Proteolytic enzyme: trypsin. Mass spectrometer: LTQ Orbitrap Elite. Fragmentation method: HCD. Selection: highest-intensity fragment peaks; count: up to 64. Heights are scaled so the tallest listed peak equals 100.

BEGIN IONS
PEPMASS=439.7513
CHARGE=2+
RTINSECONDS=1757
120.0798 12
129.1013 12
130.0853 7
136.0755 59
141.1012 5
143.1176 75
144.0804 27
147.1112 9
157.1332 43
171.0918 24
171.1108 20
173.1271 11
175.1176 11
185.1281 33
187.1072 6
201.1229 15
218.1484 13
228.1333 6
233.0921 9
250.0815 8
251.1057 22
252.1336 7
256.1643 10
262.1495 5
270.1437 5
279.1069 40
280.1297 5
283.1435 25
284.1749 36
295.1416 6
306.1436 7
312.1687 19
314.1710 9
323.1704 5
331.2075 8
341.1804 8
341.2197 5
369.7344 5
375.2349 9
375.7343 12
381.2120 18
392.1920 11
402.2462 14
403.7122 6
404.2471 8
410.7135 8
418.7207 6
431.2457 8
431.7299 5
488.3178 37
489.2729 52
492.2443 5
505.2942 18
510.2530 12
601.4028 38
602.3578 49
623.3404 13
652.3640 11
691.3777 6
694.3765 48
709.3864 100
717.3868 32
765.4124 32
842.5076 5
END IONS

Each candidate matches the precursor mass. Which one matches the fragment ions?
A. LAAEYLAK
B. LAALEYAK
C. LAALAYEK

B
Counting the matched b and y ions gives 8 for A, 10 for B and 8 for C.

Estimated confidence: very strong
Peak labels: 147.1112 y1 | 218.1484 y2 | 381.2120 y3 | 510.2530 y4 | 623.3404 y5 | 312.1687 y5(2+) | 694.3765 y6 | 765.4124 y7 | 185.1281 b2 | 256.1643 b3 | 129.1013 y1-H2O | 130.0853 y1-NH3 | 201.1229 y2-NH3 | 492.2443 y4-H2O | 157.1332 a2 | 431.2457 precursor-NH3(2+) | 314.1710 int(ALE) | 136.0755 imm. Y